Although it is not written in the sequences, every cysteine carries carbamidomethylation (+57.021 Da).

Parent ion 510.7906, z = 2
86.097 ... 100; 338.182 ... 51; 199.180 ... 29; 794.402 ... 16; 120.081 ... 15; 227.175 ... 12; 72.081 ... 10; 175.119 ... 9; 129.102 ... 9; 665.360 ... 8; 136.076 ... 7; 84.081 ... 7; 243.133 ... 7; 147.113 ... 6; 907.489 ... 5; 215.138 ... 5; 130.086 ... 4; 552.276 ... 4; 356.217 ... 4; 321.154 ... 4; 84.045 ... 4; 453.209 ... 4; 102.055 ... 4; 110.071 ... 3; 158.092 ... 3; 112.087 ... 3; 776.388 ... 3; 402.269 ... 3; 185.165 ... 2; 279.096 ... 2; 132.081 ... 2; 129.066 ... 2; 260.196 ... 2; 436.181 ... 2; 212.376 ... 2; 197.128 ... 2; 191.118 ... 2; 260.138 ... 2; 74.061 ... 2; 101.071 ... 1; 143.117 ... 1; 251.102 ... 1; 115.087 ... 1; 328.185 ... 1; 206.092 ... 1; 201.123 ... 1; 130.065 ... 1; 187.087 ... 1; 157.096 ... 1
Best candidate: ILELVDYR, 99%
Mods: none
Calculated mass: 1019.5651 Da
Mass error: +1.5 ppm
Share of listed intensity explained: 79%
Order not shown by the fragments: none
Labelled peaks: 72.081 imm(V), 84.045 imm(E-H2O), 86.097 imm(L/I), 102.055 imm(E), 112.087 imm(R-NH3), 136.076 imm(Y), 158.092 y1-NH3, 175.119 y1, 199.180 a2, 215.138 LE-CO internal, 227.175 b2, 243.133 LE internal, 251.102 DY-CO internal, 279.096 DY internal, 321.154 y2-NH3, 328.185 LVD internal, 338.182 y2, 356.217 b3, 436.181 y3-NH3, 453.209 y3, 552.276 y4, 665.360 y5, 776.388 y6-H2O, 794.402 y6, 907.489 y7

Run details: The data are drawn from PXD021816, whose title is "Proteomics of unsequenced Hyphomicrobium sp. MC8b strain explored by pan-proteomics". organism=Hyphomicrobium sp. MC8b. The sample: strain: MC8b; material: cells; medium: mineral minimal medium; time: exponential phase; genome: PRJEB40967. Proteolytic enzyme: trypsin. MS used: Q Exactive HF.